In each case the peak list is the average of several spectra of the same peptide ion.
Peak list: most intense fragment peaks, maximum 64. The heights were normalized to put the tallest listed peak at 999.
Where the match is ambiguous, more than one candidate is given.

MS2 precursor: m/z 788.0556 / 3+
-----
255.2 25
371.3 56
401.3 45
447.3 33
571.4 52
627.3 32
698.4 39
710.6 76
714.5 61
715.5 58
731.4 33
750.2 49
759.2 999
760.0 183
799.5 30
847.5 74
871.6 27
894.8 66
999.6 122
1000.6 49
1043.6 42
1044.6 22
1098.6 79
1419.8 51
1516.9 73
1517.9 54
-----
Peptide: QTSEESALPPSHVEAEVAEVPR
Confidence: 0.90
Next best: n/a
Intensity explained: 71% | Backbone bonds with an ion: 8 of 21 | Order not shown by the fragments: Q1-E5, S6-L8, P10-H12, E14-A15, E16-V17, A18-E19, V20-R22
Annotation:
y2-NH3	255.2
y3	371.3
y5	571.4
y13++	710.6
y14++	759.2
y7	799.5
y17++	894.8
y9	999.6
y9 isotope	1000.6
y10	1098.6
y13	1419.8
y14	1516.9
y14 isotope	1517.9

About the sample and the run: Source species: Zea mays. MS/MS fragmentation: HCD. Expect fragment mass errors of up to 0.5 m/z.